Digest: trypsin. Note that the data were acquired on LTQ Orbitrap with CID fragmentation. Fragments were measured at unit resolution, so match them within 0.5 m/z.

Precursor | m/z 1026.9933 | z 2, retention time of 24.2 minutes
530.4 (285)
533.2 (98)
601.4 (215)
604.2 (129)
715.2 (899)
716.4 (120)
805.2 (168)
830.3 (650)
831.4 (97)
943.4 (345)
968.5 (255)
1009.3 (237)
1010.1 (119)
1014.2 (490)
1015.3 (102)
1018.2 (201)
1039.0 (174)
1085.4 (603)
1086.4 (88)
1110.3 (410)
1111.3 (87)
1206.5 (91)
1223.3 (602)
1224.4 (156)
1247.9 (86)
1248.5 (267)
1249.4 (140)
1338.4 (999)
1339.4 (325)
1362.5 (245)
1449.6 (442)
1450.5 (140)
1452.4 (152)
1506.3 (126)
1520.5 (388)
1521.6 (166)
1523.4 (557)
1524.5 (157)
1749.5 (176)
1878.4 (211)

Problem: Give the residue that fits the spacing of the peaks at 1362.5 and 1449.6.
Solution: The residue mass of serine (S) is 87.0, which matches the gap of 87.1.

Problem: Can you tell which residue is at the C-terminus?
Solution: Arginine [R].

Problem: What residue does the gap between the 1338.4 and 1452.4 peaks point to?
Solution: The residue mass of asparagine (N) is 114.0, which matches the gap of 114.0.

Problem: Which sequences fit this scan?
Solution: KGFAEASNYAAIDNAPEER, 0.99

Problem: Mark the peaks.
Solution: 533.2 is b5, 601.4 is y5, 604.2 is b6, 715.2 is y6, 716.4 is y6 M+1, 805.2 is b8, 830.3 is y7, 831.4 is y7 M+1, 943.4 is y8, 968.5 is b9, 1014.2 is y9, 1015.3 is y9 M+1, 1085.4 is y10, 1086.4 is y10 M+1, 1110.3 is b11, 1111.3 is b11 M+1, 1206.5 is b12-NH3, 1223.3 is b12, 1224.4 is b12 M+1, 1248.5 is y11, 1249.4 is y11 M+1, 1338.4 is b13, 1339.4 is b13 M+1, 1362.5 is y12, 1449.6 is y13, 1450.5 is y13 M+1, 1452.4 is b14, 1520.5 is y14, 1521.6 is y14 M+1, 1523.4 is b15, 1524.5 is b15 M+1, 1749.5 is b17

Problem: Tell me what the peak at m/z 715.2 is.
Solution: m/z 715.2 = y6; the last 6 residues (NAPEER), charge 1+.